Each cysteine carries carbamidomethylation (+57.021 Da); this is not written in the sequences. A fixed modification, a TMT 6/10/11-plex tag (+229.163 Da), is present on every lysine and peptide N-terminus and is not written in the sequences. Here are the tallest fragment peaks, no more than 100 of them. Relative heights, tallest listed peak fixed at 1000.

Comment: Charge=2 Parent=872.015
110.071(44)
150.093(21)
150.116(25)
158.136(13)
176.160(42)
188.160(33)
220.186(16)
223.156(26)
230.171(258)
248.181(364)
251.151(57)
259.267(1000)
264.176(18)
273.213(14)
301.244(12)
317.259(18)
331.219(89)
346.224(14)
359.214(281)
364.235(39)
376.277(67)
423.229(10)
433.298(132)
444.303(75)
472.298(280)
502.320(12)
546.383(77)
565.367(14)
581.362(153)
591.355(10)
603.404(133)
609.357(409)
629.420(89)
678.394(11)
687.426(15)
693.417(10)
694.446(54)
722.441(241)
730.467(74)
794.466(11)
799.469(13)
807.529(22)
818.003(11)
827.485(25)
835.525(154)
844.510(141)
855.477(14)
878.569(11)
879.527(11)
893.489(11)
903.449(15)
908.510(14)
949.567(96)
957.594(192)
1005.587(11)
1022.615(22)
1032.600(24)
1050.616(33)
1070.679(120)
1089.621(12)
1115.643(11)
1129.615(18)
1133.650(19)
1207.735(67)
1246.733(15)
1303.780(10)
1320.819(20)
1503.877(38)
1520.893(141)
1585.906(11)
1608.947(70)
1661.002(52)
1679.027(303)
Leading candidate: ELHLLNTM[Oxidation]LGK (firm, 99%)
Modifications: oxidation on M8 | Molecular formula: C72[13C]8H137N17[15N]2O21S | Share of listed intensity explained: 55% | Protein match: Catabolite control protein A (ccpA, P25144) | Position in protein: 106-116 | Taxon: Bacillus subtilis | Order not shown by the fragments: none
Peak labels:
609.357 → b3
359.214 → b1
472.298 → b2
230.171 → whole tag
722.441 → b4
957.594 → y7-CH4SO
835.525 → b5
581.362 → a3
844.510 → y6-CH4SO
433.298 → y2
1070.679 → y8-CH4SO
949.567 → b6
331.219 → a1
629.420 → y4-CH4SO
546.383 → y3
444.303 → a2
730.467 → y5-CH4SO
376.277 → y1
1207.735 → y9-CH4SO
694.446 → a4
110.071 → Imm-H
364.235 → int LHL
1050.616 → b7
1032.600 → b7-H2O
807.529 → a5
1022.615 → a7
1320.819 → y10-CH4SO
1133.650 → b8-CH4SO
1246.733 → b9-CH4SO
908.510 → y6
794.466 → y5
693.417 → y4

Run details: Species sampled: Bacillus subtilis PY79. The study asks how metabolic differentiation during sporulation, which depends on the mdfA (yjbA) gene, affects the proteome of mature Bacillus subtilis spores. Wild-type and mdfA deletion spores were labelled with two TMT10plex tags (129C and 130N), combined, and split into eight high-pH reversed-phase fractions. Sample details: strain: PY79; material: mature spores; extract: high pH reversed-phase peptide fraction; fraction: 6. The proteins underwent trypsin digestion. Data were collected on Orbitrap Fusion.